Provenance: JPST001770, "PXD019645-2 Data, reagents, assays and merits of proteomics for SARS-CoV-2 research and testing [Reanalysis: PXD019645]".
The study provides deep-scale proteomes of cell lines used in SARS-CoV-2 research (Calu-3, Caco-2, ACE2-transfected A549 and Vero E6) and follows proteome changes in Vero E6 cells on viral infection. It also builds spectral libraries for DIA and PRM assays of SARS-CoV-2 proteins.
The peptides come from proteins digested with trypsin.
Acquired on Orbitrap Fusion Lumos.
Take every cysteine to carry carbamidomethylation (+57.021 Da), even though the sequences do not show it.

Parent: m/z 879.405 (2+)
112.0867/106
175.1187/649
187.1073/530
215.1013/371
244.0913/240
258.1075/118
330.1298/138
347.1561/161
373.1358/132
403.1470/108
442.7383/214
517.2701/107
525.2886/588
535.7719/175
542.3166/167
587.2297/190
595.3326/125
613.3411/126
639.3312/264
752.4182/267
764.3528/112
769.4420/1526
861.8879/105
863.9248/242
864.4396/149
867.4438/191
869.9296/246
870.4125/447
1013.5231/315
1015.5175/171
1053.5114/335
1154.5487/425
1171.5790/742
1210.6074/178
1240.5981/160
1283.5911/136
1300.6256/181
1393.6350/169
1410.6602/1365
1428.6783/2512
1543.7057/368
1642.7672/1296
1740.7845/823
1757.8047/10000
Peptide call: DVDQETGEDLNPNRR, confident, 99%
Theoretical neutral mass: 1756.7976 Da
Cleavages seen: 11 of 14
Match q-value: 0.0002
Measured neutral mass: 1756.795 Da
Identified fragments: {"R-NH3 immonium": 112.0867, "y1": 175.1187, "a2": 187.1073, "b2": 215.1013, "internal-DQ": 244.0913, "internal-QE": 258.1075, "b3": 330.1298, "internal-DQE": 373.1358, "internal-TGED": 403.1470, "y7++": 442.7383, "y4-NH3": 525.2886, "y9++": 535.7719, "y4": 542.3166, "b5": 587.2297, "y5-NH3": 639.3312, "y6-NH3": 752.4182, "y6": 769.4420, "y7-NH3": 867.4438, "y8": 1013.5231, "y9-NH3": 1053.5114, "y10-NH3": 1154.5487, "y10": 1171.5790, "y11-NH3": 1283.5911, "y11": 1300.6256, "y12-H2O": 1410.6602, "y12": 1428.6783, "y13": 1543.7057, "y14": 1642.7672, "p": 1757.8047}